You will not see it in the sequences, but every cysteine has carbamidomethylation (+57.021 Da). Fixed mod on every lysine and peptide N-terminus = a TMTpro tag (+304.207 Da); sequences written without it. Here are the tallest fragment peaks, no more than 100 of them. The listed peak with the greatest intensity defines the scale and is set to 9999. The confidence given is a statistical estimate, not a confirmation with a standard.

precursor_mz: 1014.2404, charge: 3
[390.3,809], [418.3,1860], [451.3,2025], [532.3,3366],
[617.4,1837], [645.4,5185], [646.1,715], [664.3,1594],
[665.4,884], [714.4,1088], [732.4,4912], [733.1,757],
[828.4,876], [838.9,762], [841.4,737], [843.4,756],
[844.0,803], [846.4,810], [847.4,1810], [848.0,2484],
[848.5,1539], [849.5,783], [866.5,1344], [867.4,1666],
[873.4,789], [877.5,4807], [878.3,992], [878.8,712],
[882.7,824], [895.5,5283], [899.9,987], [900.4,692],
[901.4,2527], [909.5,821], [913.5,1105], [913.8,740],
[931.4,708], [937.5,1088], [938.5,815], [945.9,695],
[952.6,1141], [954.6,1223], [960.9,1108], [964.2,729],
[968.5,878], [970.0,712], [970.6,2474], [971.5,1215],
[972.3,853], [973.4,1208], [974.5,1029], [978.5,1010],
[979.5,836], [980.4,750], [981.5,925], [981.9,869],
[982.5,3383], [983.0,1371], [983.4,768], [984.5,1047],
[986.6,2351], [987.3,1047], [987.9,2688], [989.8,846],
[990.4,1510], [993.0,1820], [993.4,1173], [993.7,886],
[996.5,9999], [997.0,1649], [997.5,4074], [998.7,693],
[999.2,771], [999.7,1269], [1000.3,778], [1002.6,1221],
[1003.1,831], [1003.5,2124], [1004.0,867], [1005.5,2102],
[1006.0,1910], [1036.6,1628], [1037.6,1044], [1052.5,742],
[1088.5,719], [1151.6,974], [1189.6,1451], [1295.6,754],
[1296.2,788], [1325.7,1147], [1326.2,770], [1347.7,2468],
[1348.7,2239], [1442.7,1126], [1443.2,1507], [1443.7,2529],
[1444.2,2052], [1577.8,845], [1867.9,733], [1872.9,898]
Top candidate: SPSNGVGSLASKPVDVASDNVK
Confidence in the match: very high
Elemental formula: C113[13C]21H225N29[15N]6O43
Share of listed intensity explained: 27%
Bonds covered: 12 of 21
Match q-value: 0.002
Taxon: Homo sapiens
Stretches of unproven order: P2-V6, G7-S8, A10-K12, P13-V14, N20-V21
Interpreted peaks: y1 451.3, y3 664.3, y4++ 390.3, y5 866.5, y6 937.5, y7 1036.6, y8 1151.6, y10 1347.7, y13++ 970.0, y16+++ 732.4, y21++ 1325.7, b6 846.4, b8 990.4, b12++ 848.0, b14++ 945.9, b15++ 1003.5, b16++ 1052.5, b17++ 1088.5, b19++ 1189.6, b21++ 1296.2, y2-H2O 532.3, b6-H2O 828.4, b8-NH3 973.4, y3 iso1 665.4, y6 iso1 938.5, y7 iso1 1037.6, y10 iso1 1348.7

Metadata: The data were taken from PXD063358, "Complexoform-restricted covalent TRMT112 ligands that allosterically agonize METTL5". Sample: Homo sapiens. The sample: strain: Ramos; material: cells; extract: streptavidin enrichment of probe-labelled proteins (protein-directed ABPP); method: TMT multiplex, MS3, Orbitrap; multiplexed conditions: DMSO or competitors FWG-1A, FWG-1B, FWG-2A, FWG-2B (50 µM, 3 h) followed by alkyne probes FWG-3A, FWG-3B, FWG-4A, FWG-4B (10 µM, 1 h); fraction: 08. Digestion was done with trypsin. Fragmentation was done with CID. Low-resolution MS/MS; allow 0.5 m/z on fragment masses.